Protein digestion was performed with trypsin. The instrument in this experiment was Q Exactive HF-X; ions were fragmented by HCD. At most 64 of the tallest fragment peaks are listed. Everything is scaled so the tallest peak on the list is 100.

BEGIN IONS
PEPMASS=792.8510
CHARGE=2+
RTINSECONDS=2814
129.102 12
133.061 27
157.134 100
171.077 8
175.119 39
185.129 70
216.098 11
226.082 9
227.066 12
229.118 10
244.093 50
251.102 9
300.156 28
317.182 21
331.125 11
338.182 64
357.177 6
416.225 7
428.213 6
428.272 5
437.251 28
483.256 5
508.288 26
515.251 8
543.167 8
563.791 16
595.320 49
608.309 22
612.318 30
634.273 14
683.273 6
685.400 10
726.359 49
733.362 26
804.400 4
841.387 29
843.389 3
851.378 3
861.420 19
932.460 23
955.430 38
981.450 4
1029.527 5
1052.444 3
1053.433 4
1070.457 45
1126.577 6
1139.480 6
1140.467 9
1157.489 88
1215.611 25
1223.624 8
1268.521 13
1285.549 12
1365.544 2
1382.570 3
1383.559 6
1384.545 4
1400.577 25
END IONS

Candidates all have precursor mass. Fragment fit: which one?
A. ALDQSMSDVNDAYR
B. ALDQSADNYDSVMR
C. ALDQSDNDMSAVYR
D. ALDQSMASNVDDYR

C - ALDQSDNDMSAVYR.

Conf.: confident, 99%
Annotation:
a2: 157.134
y1: 175.119
b2: 185.129
int. QS: 216.098
int. LD: 229.118
int. DQ: 244.093
b3: 300.156
int. DQS: 331.125
y2: 338.182
int. LDQ: 357.177
b4: 428.213
y3: 437.251
y4: 508.288
b5: 515.251
y5: 595.320
y11-H2O++: 634.273
y6: 726.359
y7: 841.387
y8: 955.430
y9-H2O: 1052.444
y9-NH3: 1053.433
y9: 1070.457
y10-H2O: 1139.480
y10-NH3: 1140.467
y10: 1157.489
y11-NH3: 1268.521
y11: 1285.549
y12-H2O: 1382.570
y12-NH3: 1383.559
y12: 1400.577